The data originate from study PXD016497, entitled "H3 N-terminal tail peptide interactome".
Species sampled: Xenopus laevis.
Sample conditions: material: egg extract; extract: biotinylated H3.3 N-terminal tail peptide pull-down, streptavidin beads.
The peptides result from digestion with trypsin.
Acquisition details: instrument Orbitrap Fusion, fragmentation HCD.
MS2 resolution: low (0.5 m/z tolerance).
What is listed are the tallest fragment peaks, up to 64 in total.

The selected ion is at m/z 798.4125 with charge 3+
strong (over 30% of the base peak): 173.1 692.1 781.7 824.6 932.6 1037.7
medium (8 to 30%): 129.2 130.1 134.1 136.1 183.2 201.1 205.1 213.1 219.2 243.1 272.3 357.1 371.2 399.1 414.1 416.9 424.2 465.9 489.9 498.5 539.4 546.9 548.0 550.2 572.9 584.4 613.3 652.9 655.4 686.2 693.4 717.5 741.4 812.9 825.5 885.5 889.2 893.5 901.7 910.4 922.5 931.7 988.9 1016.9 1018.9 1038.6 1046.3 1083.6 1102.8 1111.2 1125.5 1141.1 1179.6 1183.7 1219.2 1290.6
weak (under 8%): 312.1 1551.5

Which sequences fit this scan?
TAFPLSQSQEPDVFLRAPFSR
Reliability: very strong
Could also be: none

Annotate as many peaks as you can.
1037.7 y18(2+)
932.6 y16(2+)
692.1 y18(3+) or b13-18(2+)
781.7 y13(2+)
173.1 b2
824.6 y14(2+)
988.9 y17(2+)
652.9 y11(2+)
741.4 y19(3+)
546.9 y9(2+)
205.1 y3(2+)
1111.2 y19(2+)
717.5 y12(2+) or a7
889.2 y15(2+)
399.1 b4-18

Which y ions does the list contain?
y3, y9, y11, y13, y14, y15, y16, y17, y18 and y19.